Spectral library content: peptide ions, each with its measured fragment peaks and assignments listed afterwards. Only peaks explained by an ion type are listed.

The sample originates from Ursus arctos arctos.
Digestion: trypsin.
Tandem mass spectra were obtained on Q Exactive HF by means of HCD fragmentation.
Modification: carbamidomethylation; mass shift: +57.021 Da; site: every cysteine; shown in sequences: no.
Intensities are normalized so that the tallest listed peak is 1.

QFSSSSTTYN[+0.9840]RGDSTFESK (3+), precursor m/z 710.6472
147.077 <0.14> <internal SS-CO>
147.113 <0.32> <y1>
157.060 <0.18> <internal SS-H2O>
175.071 <0.11> <internal SS>
216.134 <0.13> <y2-H2O>
234.144 <1.00> <y2>
248.139 <0.43> <a2>
258.122 <0.19> <b2-H2O>
259.107 <0.21> <b2-NH3>
276.133 <0.14> <b2>
345.175 <0.17> <y3-H2O>
346.140 <0.21> <b3-NH3>
363.182 <0.09> <y3>
510.252 <0.10> <y4>
571.258 <0.15> <y10²⁺>
652.785 <0.14> <y11²⁺>
698.333 <0.20> <y6>
703.314 <0.19> <y12²⁺>
704.645 <0.61> <parent-H2O³⁺>
707.800 <0.14> <b13-H2O²⁺>
753.845 <0.37> <y13²⁺>
788.353 <0.13> <y14-H2O²⁺>
797.353 <0.48> <y14²⁺>
840.876 <0.47> <y15²⁺>
875.371 <0.19> <b16-H2O²⁺>
918.888 <0.09> <y17-H2O²⁺>
927.901 <0.69> <y17²⁺>
939.891 <0.32> <b17-H2O²⁺>
983.404 <0.13> <b18-H2O²⁺>
1026.483 <0.10> <y9>
1141.515 <0.12> <y10>
1304.572 <0.10> <y11>
Probability correct: 0.98

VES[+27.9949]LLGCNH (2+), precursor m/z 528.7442
84.045 <0.12> <immonium E-H2O>
86.097 <0.93> <immonium L/I>
87.056 <0.07> <immonium N>
102.056 <0.21> <immonium E>
110.072 <1.00> <immonium H>
156.077 <0.38> <y1>
201.124 <0.78> <a2>
229.119 <0.48> <b2>
253.095 <0.09> <y2-NH3>
270.122 <0.26> <y2>
344.146 <0.17> <b3>
430.145 <0.09> <y3>
470.150 <0.09> <y4-NH3>
487.173 <0.57> <y4>
600.261 <0.52> <y5>
810.358 <0.21> <y7-H2O>
828.359 <0.10> <y7>
Probability correct: 0.85